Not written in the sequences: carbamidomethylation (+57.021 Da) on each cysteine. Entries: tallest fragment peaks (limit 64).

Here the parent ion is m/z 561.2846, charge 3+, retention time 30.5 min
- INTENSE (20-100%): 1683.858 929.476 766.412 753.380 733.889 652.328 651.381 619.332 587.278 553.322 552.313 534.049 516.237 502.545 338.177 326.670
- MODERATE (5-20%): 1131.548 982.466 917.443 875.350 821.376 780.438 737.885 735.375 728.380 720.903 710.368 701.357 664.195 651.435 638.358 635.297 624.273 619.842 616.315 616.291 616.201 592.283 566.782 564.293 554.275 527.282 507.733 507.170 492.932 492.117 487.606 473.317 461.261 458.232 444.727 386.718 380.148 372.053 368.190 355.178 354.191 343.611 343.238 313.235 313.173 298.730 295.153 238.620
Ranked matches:
1. GHRGPFTYDVTLYR [0.99]
Molecular formula: C77H112N22O21
Backbone bonds with an ion: 7 of 13
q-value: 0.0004
Measured neutral mass: 1680.832 Da
Stretches of unproven order: G1-F6, Y13-R14
Marked peaks: 326.670 b6^2 | 338.177 y2 | 368.190 b7-H2O^2 | 380.148 internal TYD | 507.733 b9-NH3^2 | 516.237 b9^2 | 552.313 y4 | 616.291 b11^2 | 635.297 b6-NH3 | 651.381 y5 | 652.328 b6 | 735.375 b7-H2O | 753.380 b7 | 766.412 y6 | 929.476 y7

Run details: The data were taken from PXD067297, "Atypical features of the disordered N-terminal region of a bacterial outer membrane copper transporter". Organism of origin: Caulobacter vibrioides NA1000. Sample details: strain: NA1000; medium: PYE. Proteins were proteolysed with trypsin. Acquisition was done on timsTOF Pro.